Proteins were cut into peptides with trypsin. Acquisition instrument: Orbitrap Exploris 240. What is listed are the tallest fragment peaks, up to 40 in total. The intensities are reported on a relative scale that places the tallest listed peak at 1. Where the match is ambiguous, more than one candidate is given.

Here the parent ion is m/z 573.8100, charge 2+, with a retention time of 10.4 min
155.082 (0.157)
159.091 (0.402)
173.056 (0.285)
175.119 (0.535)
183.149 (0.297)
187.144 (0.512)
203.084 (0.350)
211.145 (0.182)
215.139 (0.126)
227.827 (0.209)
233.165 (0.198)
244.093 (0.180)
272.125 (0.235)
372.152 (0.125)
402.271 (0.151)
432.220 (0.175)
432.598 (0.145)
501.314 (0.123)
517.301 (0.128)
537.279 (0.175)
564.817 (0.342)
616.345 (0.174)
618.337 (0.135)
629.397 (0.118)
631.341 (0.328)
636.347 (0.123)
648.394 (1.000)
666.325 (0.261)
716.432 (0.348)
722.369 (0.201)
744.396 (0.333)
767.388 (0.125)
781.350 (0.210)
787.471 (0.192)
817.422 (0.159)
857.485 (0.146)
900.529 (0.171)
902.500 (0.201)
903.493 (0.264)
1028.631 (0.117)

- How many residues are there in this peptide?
  A total of 10 residues.

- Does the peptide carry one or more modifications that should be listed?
  No, none.

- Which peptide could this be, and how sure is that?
  STTLQDLVNR (99%)

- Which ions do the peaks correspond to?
  y1 = 175.119, b3-H2O = 272.125, y4 = 501.314, y5 = 616.345, y6 = 744.396, y7 = 857.485